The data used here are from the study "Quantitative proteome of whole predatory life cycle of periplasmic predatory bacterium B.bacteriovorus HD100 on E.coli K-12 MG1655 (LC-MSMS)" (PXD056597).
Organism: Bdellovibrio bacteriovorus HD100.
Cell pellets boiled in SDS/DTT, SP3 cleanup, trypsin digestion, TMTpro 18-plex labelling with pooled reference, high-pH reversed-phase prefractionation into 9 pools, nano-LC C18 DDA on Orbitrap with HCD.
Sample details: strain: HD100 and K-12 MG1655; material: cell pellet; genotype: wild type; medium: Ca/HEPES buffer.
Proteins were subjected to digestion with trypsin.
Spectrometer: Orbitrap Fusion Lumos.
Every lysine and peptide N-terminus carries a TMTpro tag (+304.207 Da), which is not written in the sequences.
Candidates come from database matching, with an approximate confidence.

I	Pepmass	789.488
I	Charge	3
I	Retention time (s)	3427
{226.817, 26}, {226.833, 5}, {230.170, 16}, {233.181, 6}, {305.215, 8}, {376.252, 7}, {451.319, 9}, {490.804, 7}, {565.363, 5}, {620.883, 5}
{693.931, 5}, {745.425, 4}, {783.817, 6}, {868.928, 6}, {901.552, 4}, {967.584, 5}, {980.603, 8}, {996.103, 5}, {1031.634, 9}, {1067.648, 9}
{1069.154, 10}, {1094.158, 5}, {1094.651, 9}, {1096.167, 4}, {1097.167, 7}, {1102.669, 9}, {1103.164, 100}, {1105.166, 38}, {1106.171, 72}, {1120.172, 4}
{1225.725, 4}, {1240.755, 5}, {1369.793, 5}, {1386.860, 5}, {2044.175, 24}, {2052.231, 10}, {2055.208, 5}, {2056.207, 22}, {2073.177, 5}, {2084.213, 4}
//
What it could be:
1) AGKDFLEKNK (0.99)
Monoisotopic mass: 2365.4476 Da; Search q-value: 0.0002; Species: Bdellovibrio bacteriovorus; Neutral mass: 2365.442 Da; Order not fixed by the main ion series: G2-D4, F5-L6
Assigned peaks: 451.319 -> y1; 980.603 -> b4; 305.215 -> intact tag; 490.804 -> b4^2; 376.252 -> b1; 783.817 -> precursor-NH3^3; 1369.793 -> b7; 565.363 -> y2; 620.883 -> b6^2; 996.103 -> y9^2; 693.931 -> y6^2; 1240.755 -> b6; 1386.860 -> y6; 901.552 -> b8^2